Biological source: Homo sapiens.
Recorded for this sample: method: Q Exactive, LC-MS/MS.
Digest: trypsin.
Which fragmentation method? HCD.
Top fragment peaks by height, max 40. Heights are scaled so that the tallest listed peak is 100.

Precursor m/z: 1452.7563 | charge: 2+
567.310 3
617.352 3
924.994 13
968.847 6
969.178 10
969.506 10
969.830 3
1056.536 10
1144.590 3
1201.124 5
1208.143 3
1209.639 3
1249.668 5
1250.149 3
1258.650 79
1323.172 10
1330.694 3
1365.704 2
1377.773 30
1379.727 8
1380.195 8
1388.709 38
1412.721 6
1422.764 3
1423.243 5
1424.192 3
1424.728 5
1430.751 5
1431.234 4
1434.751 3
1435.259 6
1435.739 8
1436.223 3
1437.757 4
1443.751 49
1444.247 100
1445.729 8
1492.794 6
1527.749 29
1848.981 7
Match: IMGTSPLQIDRAEDRSIFSAVLDELK - good, 90%
PTMs: none
Theoretical neutral mass: 2903.5063 Da
Matched intensity: 72%
From protein: Carbamoyl-phosphate synthase [ammonia], mitochondrial (CPS1, P31327)
Taxon: Homo sapiens
Peak annotations: PLQID internal at 567.310; y5 at 617.352; y16²⁺ at 924.994; b10 at 1056.536; b21²⁺ at 1144.590; b22²⁺ at 1201.124; y21²⁺ at 1208.143; b23-NH3²⁺ at 1250.149; b23²⁺ at 1258.650; b24²⁺ at 1323.172; y24²⁺ at 1330.694; y12 at 1377.773; b25²⁺ at 1379.727; b13 at 1412.721; precursor-H2O²⁺ at 1443.751; precursor-NH3²⁺ at 1444.247; y13 at 1492.794; b14 at 1527.749; y16 at 1848.981